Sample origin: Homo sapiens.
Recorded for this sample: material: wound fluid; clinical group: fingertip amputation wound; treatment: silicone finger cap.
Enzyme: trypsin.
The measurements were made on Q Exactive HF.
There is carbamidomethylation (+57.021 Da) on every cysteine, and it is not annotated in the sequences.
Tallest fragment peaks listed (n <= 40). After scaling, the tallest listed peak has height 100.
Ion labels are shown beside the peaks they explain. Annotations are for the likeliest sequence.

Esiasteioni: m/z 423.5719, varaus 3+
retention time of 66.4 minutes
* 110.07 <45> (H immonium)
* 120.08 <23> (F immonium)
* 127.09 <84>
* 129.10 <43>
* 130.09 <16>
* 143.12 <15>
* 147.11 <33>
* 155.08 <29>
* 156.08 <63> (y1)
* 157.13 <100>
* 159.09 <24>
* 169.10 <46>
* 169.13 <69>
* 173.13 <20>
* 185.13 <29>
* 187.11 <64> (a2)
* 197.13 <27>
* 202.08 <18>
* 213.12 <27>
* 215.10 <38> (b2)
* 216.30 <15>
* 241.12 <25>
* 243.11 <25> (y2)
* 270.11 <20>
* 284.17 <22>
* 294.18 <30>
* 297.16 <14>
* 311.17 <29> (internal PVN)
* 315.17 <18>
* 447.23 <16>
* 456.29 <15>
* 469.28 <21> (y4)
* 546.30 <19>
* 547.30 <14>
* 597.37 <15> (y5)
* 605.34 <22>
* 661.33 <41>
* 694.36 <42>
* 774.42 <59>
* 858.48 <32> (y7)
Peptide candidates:
1. VDPVNFKLLSH	0.99
Molecular formula: C59H93N15O16
Calculated monoisotopic mass: 1267.6925 Da
Mass error: +1.1 ppm
Backbone bonds with an ion: 6 of 10